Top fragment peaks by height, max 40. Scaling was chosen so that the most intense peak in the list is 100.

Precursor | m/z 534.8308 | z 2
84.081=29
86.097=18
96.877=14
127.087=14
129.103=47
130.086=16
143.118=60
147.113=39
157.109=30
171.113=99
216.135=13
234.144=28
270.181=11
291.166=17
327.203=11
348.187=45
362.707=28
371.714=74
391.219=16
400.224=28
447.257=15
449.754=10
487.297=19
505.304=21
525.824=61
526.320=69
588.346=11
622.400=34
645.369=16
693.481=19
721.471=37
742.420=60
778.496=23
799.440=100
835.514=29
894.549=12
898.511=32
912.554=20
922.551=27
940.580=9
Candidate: RPLAAIVGGSK - 0.99
Mods: none; Formula: C47H85N15O13; Monoisotopic mass: 1067.6451 Da; Error: +1.8 ppm; Intensity explained: 47%; Cleavages seen: 6 of 10; Observed mass: 1067.647 Da; Stretches of unproven order: P2-I6
Annotated peaks:
84.081=29 (imm K-NH3)
86.097=18 (imm L/I)
96.877=14 (none)
127.087=14 (none)
129.103=47 (y1-H2O)
130.086=16 (y1-NH3)
143.118=60 (none)
147.113=39 (y1)
157.109=30 (none)
171.113=99 (none)
216.135=13 (y2-H2O)
234.144=28 (y2)
270.181=11 (none)
291.166=17 (y3)
327.203=11 (none)
348.187=45 (y4)
362.707=28 (none)
371.714=74 (none)
391.219=16 (none)
400.224=28 (none)
447.257=15 (y5)
449.754=10 (none)
487.297=19 (none)
505.304=21 (none)
525.824=61 (precursor-H2O^2)
526.320=69 (precursor-NH3^2)
588.346=11 (none)
622.400=34 (b6)
645.369=16 (none)
693.481=19 (a7)
721.471=37 (b7)
742.420=60 (none)
778.496=23 (b8)
799.440=100 (none)
835.514=29 (b9)
894.549=12 (y10-H2O)
898.511=32 (none)
912.554=20 (y10)
922.551=27 (b10)
940.580=9 (none)
Probable second peptide in the scan: AVVGPGTAVAAR/2 at m/z 534.81, with b2 171.113, b3 270.181, b4 327.203, y5 487.297, y6 588.346, y7 645.369, y8 742.420, y9 799.440, y10 898.511

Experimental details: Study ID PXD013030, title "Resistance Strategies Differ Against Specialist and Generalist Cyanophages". Sample conditions: organism: Synechococcus; treatment: cyanophage infection. Proteolytic enzyme: trypsin. Instrument = Q Exactive; fragmentation = HCD.